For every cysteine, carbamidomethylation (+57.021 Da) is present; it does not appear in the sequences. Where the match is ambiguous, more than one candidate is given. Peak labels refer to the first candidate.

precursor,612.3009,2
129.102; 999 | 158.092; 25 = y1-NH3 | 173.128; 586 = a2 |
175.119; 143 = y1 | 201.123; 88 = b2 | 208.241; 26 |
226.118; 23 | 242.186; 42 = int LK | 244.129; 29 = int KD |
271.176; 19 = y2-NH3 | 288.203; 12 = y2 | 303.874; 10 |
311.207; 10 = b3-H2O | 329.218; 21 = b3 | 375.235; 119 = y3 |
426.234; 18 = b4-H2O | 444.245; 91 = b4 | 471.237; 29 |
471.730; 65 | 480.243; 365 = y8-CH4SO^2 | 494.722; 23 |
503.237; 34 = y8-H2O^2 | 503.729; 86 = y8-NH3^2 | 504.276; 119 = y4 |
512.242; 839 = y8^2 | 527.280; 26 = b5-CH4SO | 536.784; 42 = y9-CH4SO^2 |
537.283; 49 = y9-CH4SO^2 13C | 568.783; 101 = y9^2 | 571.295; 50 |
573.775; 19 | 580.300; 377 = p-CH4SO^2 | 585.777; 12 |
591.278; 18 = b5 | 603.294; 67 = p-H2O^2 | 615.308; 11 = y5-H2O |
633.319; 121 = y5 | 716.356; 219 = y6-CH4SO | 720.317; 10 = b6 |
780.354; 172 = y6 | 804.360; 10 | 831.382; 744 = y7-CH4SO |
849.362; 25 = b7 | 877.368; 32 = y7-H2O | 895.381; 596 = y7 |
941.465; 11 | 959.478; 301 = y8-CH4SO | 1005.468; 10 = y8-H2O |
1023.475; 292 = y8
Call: SLKDM[Oxidation]EESIR
Match probability: 99%
PTMs: oxidation on M5; Elemental formula: C49H86N14O20S; Precursor mass error: +0.7 ppm; Matched intensity: 82%; Bonds covered: 9 of 9; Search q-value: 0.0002; Species: Homo sapiens; Stretches of unproven order: none

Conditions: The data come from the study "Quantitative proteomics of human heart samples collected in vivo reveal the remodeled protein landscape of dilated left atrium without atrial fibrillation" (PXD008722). This sample is of Homo sapiens origin. Recorded for this sample: material: right atrium biopsy; clinical group: mitral valve regurgitation; fraction: 7. Cleaved with trypsin. Spectra from Q Exactive, fragmentation method HCD.